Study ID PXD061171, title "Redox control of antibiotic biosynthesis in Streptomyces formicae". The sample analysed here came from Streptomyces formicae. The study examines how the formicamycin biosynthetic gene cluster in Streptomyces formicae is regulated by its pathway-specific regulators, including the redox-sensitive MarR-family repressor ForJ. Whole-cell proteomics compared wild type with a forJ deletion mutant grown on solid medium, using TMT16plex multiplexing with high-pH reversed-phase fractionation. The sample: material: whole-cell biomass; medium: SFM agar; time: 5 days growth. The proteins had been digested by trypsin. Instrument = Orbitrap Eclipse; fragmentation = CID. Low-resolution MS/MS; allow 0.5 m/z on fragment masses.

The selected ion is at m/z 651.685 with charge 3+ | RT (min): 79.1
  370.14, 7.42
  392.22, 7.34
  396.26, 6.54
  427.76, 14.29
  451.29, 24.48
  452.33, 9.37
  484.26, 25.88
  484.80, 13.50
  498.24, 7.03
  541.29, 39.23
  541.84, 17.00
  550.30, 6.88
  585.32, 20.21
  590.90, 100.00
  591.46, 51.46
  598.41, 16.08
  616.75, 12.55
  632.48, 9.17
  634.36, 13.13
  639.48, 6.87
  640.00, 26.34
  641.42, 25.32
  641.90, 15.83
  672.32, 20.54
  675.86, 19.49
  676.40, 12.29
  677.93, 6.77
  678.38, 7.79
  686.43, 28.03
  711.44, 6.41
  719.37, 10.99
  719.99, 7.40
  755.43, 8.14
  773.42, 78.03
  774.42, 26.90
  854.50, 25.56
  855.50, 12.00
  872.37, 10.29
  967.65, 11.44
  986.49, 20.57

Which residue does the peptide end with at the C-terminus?
The residue is histidine (H).

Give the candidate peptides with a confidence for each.
[TMTpro]-FAYPAINVTSSQTLH
Reliability: firm

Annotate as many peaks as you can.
[(370.14, "y3"), (392.22, "b4++"), (427.76, "y8-H2O++ or b5++"), (498.24, "y4"), (541.29, "b7++"), (550.30, "y10++"), (585.32, "y5"), (590.90, "b8++"), (632.48, "b9-H2O++"), (634.36, "y12++"), (641.42, "b9++"), (672.32, "y6"), (675.86, "b10-H2O++"), (686.43, "b3"), (719.37, "b11-H2O++"), (755.43, "a4 or y7-H2O"), (773.42, "y7"), (774.42, "y7 isotope"), (854.50, "b5"), (855.50, "b5 isotope"), (872.37, "y8"), (967.65, "b6"), (986.49, "y9")]

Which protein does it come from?
Fructose-bisphosphate aldolase (KY5_4254, A0A291QCC4), residues 21 to 35 (shared; other genes: 1).